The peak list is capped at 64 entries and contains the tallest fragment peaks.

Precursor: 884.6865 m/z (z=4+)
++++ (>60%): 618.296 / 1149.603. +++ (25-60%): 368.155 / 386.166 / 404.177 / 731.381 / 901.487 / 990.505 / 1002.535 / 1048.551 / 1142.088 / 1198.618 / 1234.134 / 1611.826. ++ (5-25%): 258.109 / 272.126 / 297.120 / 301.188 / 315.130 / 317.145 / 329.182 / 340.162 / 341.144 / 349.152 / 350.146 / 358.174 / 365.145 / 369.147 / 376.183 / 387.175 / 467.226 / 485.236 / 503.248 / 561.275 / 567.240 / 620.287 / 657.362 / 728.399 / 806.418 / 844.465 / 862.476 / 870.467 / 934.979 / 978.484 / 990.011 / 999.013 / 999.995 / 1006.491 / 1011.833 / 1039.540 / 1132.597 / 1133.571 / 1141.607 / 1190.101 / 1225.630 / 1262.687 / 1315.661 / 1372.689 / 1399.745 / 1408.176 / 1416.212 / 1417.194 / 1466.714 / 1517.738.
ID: SSTGAVTTSNYANWVQQ[Deamidated]KPDHLFTGLIGGTNNR 80% or SSTGAVTTSNYANWVQ[Deamidated]QKPDHLFTGLIGGTNNR 20%
Too few site-determining ions to place the modification firmly.
Observed mass: 3534.717 Da
Ions assigned, taking the likeliest candidate: {"561.28": "y5", "618.30": "y6", "731.38": "y7", "844.47": "y8", "901.49": "y9", "1002.54": "y10", "1149.60": "y11", "1262.69": "y12", "1399.75": "y13", "1611.83": "y15", "806.42": "y15²⁺", "870.47": "y16²⁺", "934.98": "y17²⁺", "999.01": "y18²⁺", "1048.55": "y19²⁺", "1198.62": "y21²⁺", "1234.13": "y22²⁺", "1315.66": "y23²⁺", "1372.69": "y24²⁺", "1416.21": "y25²⁺", "1466.71": "y26²⁺", "1011.83": "y27³⁺", "404.18": "b5", "503.25": "b6", "990.01": "y18-H2O²⁺", "990.51": "y18-NH3²⁺", "1039.54": "y19-H2O²⁺", "1190.10": "y21-NH3²⁺", "258.11": "b3-H2O", "315.13": "b4-H2O", "386.17": "b5-H2O", "485.24": "b6-H2O", "376.18": "a5", "317.15": "int(STGA)", "329.18": "int(TGAV)", "349.15": "int(NYA)", "350.15": "int(PDH)", "365.15": "int(SNY)", "387.18": "b5-H2O+i"}

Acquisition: Mouse G1E-ΔEnh erythroid cells lacking Samd14 were engineered to express HA-tagged Samd14 or empty vector. Anti-HA pulldowns were analysed by mass spectrometry to find Samd14-interacting proteins, such as the actin capping protein complex. Sample details: organism: Mus musculus; material: G1E-ΔEnh cells, anti-HA pulldown. Which instrument? Q Exactive.